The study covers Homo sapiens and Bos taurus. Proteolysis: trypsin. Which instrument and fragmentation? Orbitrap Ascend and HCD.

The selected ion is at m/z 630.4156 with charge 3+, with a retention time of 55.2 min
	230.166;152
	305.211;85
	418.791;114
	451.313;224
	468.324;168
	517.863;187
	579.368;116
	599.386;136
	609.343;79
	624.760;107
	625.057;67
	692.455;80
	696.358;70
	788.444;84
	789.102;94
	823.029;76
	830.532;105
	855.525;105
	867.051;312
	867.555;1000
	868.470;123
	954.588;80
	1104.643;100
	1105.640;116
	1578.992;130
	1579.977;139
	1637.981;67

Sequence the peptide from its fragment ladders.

A precursor at m/z 630.4156 with charge 3+ means a neutral mass of 1888.225 Da.

The y series goes from the C-terminus, and its starting value is water plus a proton (19.018):
y1 451.313: +432.295 = K(+304.21)
y2 579.368: +128.055 = Q
y3 692.455: +113.087 = L/I
y4 855.525: +163.070 = Y
y5 954.588: +99.063 = V
MH+ - last y ion: 934.64 = an unassigned stretch

These singly charged ions give only part of the sequence: <gap 934.64>VYLQK(tmtpro). Mass does not tell L from I, so L stands for either.

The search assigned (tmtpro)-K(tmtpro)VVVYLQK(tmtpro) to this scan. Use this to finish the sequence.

- (tmtpro)-K(tmtpro)VV: calculated 934.646, observed 934.64
Its calculated mass is 1888.233 Da, and the precursor gives 1888.225.

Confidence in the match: firm
Peak annotations:
y1: 451.313
y2: 579.368
y3: 692.455
y4: 855.525
y5: 954.588
b2++: 418.791
b3++: 468.324
b4++: 517.863
b5++: 599.386
whole tag: 305.211